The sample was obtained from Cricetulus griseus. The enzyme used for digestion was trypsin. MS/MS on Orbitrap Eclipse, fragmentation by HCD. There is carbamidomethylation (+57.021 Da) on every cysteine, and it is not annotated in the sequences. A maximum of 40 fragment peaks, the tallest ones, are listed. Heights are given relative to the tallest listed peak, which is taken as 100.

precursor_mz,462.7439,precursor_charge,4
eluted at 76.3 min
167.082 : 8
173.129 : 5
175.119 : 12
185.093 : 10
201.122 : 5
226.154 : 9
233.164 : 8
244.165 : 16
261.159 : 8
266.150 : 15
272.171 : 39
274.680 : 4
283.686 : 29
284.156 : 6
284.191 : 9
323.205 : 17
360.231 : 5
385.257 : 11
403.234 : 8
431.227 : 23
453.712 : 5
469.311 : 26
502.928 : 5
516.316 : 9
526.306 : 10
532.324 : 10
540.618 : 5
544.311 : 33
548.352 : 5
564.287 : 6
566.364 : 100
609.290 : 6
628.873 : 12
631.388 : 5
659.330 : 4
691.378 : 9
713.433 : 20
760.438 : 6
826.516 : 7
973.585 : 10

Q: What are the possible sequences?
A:
  LDKMDEEKVEVFLPR, probability 99%

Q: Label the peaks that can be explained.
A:
ion	m/z
y2	272.171
y1	175.119
y3	385.257
y4	532.324
y6	760.438
b10++	609.290
a2	201.122
y13+++	540.618
y5	631.388

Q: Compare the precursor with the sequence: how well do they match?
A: From the calculated m/z, 462.7447, an error of -1.8 ppm follows.

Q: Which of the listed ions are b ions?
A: b10.

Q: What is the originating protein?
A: Serpin B6 (LOC100760352, A0A8C2M7B0), residues 282 to 296 (shared; other genes: 1).

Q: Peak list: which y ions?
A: y1, y2, y3, y4, y5, y6 and y13.